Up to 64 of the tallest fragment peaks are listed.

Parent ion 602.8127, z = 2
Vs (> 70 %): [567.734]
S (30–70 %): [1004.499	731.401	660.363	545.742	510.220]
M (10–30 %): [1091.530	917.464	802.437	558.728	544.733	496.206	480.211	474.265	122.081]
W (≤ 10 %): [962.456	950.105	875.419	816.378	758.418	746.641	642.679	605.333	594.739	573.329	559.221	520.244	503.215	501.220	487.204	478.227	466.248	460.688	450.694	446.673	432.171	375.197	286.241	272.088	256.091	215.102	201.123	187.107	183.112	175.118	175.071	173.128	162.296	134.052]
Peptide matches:
1) LSSDAASVVAER (prob. 99%)
Modified residues: none
Elemental formula: C49H85N15O20
Calculated monoisotopic mass: 1203.6095 Da
Order not fixed by the main ion series: A10-E11
Peaks accounted for: 173.13 [a2] | 175.12 [y1] | 183.11 [b2-H2O] | 201.12 [b2] | 375.20 [y3] | 474.27 [y4] | 573.33 [y5] | 660.36 [y6] | 731.40 [y7] | 802.44 [y8] | 917.46 [y9] | 1004.50 [y10] | 1091.53 [y11]

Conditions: The biological source of the sample is Arabidopsis thaliana. The sample: strain: Col-0; extract: anti-YFP co-immunoprecipitate. Cleaved with trypsin. Run on Q Exactive. Fragments with a clear isotope pattern were recalculated as singly charged ions.